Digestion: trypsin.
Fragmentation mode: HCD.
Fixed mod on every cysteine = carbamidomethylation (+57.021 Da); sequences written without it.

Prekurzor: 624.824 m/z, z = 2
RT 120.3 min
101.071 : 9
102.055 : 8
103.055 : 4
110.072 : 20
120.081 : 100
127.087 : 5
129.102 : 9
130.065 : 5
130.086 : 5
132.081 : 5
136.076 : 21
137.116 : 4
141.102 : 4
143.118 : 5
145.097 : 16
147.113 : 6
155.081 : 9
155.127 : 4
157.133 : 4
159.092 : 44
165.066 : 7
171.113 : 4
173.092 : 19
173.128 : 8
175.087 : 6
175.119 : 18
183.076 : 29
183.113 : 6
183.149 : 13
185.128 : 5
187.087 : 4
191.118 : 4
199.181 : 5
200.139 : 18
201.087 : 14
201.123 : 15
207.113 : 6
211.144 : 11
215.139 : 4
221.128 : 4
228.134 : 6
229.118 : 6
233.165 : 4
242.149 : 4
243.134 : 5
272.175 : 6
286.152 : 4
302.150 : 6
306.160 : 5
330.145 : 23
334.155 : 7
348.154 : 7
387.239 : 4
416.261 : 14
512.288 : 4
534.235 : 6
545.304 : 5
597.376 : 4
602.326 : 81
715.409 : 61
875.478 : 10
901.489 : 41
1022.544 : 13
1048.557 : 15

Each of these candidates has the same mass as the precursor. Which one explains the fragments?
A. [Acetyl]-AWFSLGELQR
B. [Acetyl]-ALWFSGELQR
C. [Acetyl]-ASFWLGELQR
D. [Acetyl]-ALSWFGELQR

The answer is C, [Acetyl]-ASFWLGELQR.

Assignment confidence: 0.99
Fragment ions: 101.071 imm. Q | 102.055 imm. E | 120.081 imm. F | 143.118 internal-LG-CO | 159.092 imm. W | 171.113 internal-LG | 173.092 a2 | 175.119 y1 | 183.076 b2-H2O | 201.087 b2 | 215.139 internal-EL-CO | 242.149 internal-LQ | 243.134 internal-EL | 286.152 y2-NH3 | 306.160 internal-FW-CO | 330.145 b3-H2O | 334.155 internal-FW | 348.154 b3 | 416.261 y3 | 534.235 b4 | 545.304 y4 | 602.326 y5 | 715.409 y6 | 901.489 y7 | 1048.557 y8